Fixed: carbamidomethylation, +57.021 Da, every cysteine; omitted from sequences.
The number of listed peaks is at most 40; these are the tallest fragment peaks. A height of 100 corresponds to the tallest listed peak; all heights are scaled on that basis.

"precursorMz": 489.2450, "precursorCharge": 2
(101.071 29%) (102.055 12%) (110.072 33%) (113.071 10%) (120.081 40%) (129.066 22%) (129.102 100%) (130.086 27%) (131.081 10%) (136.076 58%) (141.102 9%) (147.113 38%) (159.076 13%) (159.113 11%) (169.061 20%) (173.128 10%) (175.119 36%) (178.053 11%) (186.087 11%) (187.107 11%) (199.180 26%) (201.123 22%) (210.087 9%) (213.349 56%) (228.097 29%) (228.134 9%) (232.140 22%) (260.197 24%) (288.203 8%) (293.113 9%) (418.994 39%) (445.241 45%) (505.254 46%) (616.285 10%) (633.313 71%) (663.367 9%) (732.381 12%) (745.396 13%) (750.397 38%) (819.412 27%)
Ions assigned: 175.119 is y1 +R, 232.140 is y2 +G, 505.254 is y4 +CL, 633.313 is y5 +Q, 732.381 is y6 +V, 819.412 is y7 +S, 159.076 is b2 +AS, 616.285 is y5-NH3, 228.097 is b3-H2O, 131.081 is a2, 101.071 is imm Q
Suggested sequence: ASSVQCLGR - 0.99
Elemental formula: C38H68N14O14S; Intensity explained: 29%; Bond coverage: 6 of 8; Protein match: U6 snRNA (guanine-N(2))-methyltransferase THUMPD2 (Thumpd2, Q9CZB3); Protein's organism: Mus musculus; Observed mass: 976.475 Da; Order taken from the database: A1-S2, C6-L7

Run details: Biological source: Mus musculus. Conditions of this sample: strain: mHippoE-2; material: hippocampal cell line lysate; extract: RNA pulldown, streptavidin-agarose, biotin elution. Proteins were subjected to digestion with trypsin. The instrument used was Q Exactive HF.